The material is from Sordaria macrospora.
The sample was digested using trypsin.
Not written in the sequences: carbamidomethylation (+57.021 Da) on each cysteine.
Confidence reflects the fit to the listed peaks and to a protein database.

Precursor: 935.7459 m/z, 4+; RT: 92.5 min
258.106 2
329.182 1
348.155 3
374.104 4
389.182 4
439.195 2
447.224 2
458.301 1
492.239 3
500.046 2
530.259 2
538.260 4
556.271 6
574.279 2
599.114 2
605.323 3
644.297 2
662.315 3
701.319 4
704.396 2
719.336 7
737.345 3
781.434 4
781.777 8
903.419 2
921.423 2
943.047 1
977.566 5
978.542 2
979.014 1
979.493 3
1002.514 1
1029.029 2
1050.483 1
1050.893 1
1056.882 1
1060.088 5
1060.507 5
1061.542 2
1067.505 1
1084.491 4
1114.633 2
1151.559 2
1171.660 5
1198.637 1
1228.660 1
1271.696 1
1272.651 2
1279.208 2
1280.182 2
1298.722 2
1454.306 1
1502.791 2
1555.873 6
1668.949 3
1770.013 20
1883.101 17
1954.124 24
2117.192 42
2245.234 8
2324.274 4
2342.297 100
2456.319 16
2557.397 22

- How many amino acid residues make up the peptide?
  Peptide length = 35 residues.

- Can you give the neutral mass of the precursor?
  Multiplying (m/z − 1.00728) by 4 gives a neutral mass of 3738.954 Da.

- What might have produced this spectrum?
  TAGGSTVYPSYVTNPQYALTLTRPSPLSLVLSTER
Confidence: very strong, 99%
Also possible: none in contention

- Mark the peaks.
  2342.297 is y21+; 2117.192 is y19+; 1954.124 is y18+; 2557.397 is y23+; 1770.013 is y16+; 1883.101 is y17+; 2456.319 is y22+; 2245.234 is y20+; 719.336 is b8-H2O+; 556.271 is b7-H2O+; 1555.873 is y14+; 977.566 is y18++; 1171.660 is y21++; 781.434 is y21+++; 389.182 is internal-PQY; 1084.491 is b11+; 2324.274 is y21-H2O+; 605.323 is y5+; 662.315 is internal-PSYVTN; 492.239 is y4+; 1668.949 is y15+; 737.345 is b8+; 348.155 is internal-YPS; 447.224 is internal-VYPS; 1298.722 is y12+; 704.396 is y6+; 574.279 is b7+; 1114.633 is y10+; 921.423 is b10+; 1279.208 is y23++; 903.419 is b10-H2O+; 1228.660 is y22++

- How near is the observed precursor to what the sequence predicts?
  Using the theoretical m/z of 935.7440, one obtains an error of +2.0 ppm.

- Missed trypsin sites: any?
  No, none.